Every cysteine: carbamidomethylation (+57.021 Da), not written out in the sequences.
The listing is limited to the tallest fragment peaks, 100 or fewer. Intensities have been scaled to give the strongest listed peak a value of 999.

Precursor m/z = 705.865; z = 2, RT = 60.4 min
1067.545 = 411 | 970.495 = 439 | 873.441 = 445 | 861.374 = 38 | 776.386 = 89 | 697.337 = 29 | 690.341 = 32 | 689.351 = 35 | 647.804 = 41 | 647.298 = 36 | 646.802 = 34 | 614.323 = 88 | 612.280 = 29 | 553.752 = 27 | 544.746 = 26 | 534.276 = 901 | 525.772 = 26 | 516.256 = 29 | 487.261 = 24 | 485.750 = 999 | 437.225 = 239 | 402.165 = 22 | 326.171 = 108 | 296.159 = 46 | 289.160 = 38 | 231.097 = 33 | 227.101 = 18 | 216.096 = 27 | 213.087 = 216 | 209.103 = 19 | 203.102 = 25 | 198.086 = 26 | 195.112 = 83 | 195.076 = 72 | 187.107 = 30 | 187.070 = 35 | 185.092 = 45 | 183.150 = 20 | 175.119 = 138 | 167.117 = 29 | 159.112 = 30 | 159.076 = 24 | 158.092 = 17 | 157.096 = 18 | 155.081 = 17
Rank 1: ETLPPPSSENLAR
Estimated confidence: very high
Mods: none; Molecular formula: C60H99N17O22; Monoisotopic mass: 1409.7151 Da; Matched intensity: 83%; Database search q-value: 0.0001; Protein: Aminoglycoside phosphotransferase domain-containing protein (SPO3870, Q5LLQ2); Taxon: Ruegeria pomeroyi; Measured neutral mass: 1409.715 Da; Order taken from the database: E1-T2, S8-A12
Interpreted peaks: int(PS-CO) (157.096); y1-NH3 (158.092); int(PP-CO) (167.117); y1 (175.119); int(PS) (185.092); int(PP) (195.112); a2 (203.102); b2-H2O (213.087); b2 (231.097); b3-H2O (326.171); y8^2 (437.225); y9^2 (485.750); y10^2 (534.276); y6 (689.351); y7 (776.386); y8 (873.441); y9 (970.495); y10 (1067.545)

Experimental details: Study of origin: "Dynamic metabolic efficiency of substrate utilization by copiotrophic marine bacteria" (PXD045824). The study's record names Alteromonas macleodii and Ruegeria pomeroyi DSS-3. Conditions of this sample: strain: DSS-3; material: cells; medium: acetate. Digestion was done with trypsin. Acquisition instrument: Orbitrap Fusion.